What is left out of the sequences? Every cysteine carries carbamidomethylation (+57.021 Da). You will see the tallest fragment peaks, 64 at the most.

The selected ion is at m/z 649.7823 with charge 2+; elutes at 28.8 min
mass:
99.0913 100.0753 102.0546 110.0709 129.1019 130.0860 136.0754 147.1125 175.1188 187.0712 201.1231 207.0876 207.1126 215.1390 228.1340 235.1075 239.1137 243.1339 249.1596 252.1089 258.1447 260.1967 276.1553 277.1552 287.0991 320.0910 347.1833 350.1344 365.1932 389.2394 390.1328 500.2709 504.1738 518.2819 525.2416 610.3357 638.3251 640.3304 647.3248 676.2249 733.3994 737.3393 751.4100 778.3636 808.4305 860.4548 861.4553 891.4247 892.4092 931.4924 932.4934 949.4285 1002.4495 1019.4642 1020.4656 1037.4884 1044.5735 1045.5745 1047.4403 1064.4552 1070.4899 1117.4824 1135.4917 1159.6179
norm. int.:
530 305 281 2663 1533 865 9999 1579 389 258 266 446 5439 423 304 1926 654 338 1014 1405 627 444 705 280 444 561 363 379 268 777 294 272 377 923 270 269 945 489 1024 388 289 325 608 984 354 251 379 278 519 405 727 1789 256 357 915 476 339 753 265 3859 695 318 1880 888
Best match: YAN(deam)GNMEELEK, 99%
Modifications: deamidation on N3 | Chemical formula: C54H83N13O22S | Bonds covered: 10 of 10 | Protein's organism: Prevotella intermedia | Neutral mass: 1297.550 Da | Stretches of unproven order: none
Fragment assignments: 136.0754 (imm(Y)), 207.1126 (a(2)), 1064.4552 (y(9)), 235.1075 (b(2)), 1135.4917 (y(10)), 949.4285 (y(8)), 147.1125 (y(1)), 129.1019 (y(1)-H2O), 647.3248 (y(5)), 778.3636 (y(6)), 518.2819 (y(4)), 130.0860 (y(1)-NH3), 389.2394 (y(3)), 276.1553 (y(2)), 258.1447 (y(2)-H2O), 892.4092 (y(7)), 287.0991 (int. N(deam)GN), 215.1390 (int. EL-CO), 350.1344 (b(3)), 504.1738 (b(5)-NH3), 243.1339 (int. EL), 1117.4824 (y(10)-H2O), 390.1328 (b(4)-NH3), 102.0546 (imm(E)), 500.2709 (y(4)-H2O), 187.0712 (int. AN(deam))

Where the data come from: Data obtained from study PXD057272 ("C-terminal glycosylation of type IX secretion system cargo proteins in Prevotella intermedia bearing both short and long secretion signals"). The sample derives from Prevotella intermedia ATCC 25611 = DSM 20706. Conditions of this sample: strain: ATCC 25611; medium: brain-heart infusion and tryptic soy broth with hemin, vitamin K and cysteine; time: 24 h growth. The peptides come from proteins digested with trypsin. These spectra were measured on Orbitrap Fusion Lumos.